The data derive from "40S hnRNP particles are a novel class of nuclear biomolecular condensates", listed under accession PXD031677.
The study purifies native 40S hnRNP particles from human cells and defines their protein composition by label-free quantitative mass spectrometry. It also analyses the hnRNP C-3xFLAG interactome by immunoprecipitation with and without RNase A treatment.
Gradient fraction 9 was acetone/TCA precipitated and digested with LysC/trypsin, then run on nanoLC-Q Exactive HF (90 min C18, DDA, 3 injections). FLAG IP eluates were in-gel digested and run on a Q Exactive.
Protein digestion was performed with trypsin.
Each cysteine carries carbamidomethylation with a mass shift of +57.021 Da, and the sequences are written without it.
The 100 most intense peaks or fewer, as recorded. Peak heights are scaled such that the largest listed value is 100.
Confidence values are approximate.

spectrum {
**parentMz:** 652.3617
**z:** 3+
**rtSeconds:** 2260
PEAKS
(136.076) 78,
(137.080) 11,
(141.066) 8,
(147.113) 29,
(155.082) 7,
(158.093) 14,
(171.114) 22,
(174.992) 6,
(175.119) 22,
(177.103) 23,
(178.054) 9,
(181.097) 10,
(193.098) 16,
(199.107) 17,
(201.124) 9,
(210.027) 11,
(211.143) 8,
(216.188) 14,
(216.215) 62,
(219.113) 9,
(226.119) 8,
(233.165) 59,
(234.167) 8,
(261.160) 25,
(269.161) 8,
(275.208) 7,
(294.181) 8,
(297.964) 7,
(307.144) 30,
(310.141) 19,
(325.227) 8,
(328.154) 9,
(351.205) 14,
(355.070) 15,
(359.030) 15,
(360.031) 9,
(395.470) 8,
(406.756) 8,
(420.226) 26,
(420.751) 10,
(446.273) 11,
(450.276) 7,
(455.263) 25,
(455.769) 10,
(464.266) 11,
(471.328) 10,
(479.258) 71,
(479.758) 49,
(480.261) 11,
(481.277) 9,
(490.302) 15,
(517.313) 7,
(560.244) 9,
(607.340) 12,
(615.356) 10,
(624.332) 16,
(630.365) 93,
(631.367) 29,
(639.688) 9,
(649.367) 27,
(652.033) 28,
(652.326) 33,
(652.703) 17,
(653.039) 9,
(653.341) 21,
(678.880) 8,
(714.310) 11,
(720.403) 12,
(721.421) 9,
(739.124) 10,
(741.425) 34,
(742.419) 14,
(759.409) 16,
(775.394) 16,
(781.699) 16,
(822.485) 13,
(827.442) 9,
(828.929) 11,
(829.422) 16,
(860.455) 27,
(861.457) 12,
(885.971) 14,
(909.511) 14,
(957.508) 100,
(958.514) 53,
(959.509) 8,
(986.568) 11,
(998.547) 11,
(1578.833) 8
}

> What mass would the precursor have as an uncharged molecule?
The m/z less the proton mass (1.00728), all multiplied by 3, is 1954.063 Da.

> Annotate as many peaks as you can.
957.508,y8+
630.365,y5+
479.258,y8++
233.165,a2+
958.514,y8+ isotope
479.758,y8++ isotope
741.425,b7+
307.144,y2+
147.113,y1+
631.367,y5+ isotope
860.455,y7+
420.226,y3+
261.160,b2+
455.263,b9-H2O++
171.114,TP-CO internal
199.107,TP internal
759.409,y6+
775.394,y15-NH3++
490.302,b4+
351.205,PPGV internal
909.511,b9-H2O+
822.485,b8-H2O+
861.457,y7+ isotope
480.261,y8++ 2nd isotope
464.266,b9++
455.769,b9-H2O++ isotope
181.097,TP-H2O internal
420.751,b8++
294.181,b5++
959.509,y8+ 2nd isotope
234.167,a2+ isotope
211.143,PL internal
155.082,PG internal

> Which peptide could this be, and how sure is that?
FIKTPPGVSAPTEPLLCK
Probability: 0.99
Runners-up: none close

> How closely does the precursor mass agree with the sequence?
That is an error of +1.8 ppm, since the calculated m/z is 652.3605.

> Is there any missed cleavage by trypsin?
Missed sites: 1, after K3.

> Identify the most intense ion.
The ion observed at m/z 957.508 is y8+. It represents the last 8 residues (PTEPLLCK), charge 1+.

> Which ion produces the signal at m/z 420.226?
The peak at m/z 420.226 belongs to y3+, i.e. the last 3 residues (LCK), charge 1+.